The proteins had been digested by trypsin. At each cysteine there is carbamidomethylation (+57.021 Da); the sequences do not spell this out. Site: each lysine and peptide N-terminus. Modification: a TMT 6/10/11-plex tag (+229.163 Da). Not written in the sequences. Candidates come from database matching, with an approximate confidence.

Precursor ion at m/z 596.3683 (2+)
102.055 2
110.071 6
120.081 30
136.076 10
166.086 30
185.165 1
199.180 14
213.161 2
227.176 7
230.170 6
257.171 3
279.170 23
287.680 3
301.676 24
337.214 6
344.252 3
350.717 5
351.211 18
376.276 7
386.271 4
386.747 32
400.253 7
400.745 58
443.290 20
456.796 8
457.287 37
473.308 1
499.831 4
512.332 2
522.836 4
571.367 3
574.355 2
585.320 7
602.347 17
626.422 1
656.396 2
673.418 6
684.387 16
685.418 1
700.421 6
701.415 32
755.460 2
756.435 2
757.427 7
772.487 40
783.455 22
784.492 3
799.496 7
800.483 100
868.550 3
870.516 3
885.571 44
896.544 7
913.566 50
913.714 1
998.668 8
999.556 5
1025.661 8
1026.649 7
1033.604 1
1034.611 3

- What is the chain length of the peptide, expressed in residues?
  A total of 8 residues.

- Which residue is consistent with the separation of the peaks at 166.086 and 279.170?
  The gap comes to 113.084. The residue that fits is leucine or isoleucine (L/I), residue mass 113.084.

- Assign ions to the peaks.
  b5 (800.483); b5^2 (400.745); b6 (913.566); a6 (885.571); a5 (772.487); b6^2 (457.287); b4 (701.415); y1 (166.086); imm F (120.081); y2 (279.170); b5-NH3 (783.455); b4^2 (351.211); b3 (602.347); b4-NH3 (684.387); int IL-CO (199.180); b3-NH3 (585.320); int IL (227.176); b6-NH3 (896.544); b7 (1026.649); whole tag (230.170); a4 (673.418); b1 (386.271); a3 (574.355); int VI (213.161); imm E (102.055); b2 (473.308); int VI-CO (185.165)

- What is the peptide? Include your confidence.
  RSEVVILF (very high)

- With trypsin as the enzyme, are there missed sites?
  The chain stayed uncut after R1, which makes 1.

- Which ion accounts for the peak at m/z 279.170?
  The annotation at m/z 279.170 is y2, which stands for the last 2 residues (LF), charge 1+.

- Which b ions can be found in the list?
  b1, b2, b3, b4, b5, b6 and b7.

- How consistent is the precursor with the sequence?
  By calculation the m/z is 596.3686, which means an error of -0.5 ppm.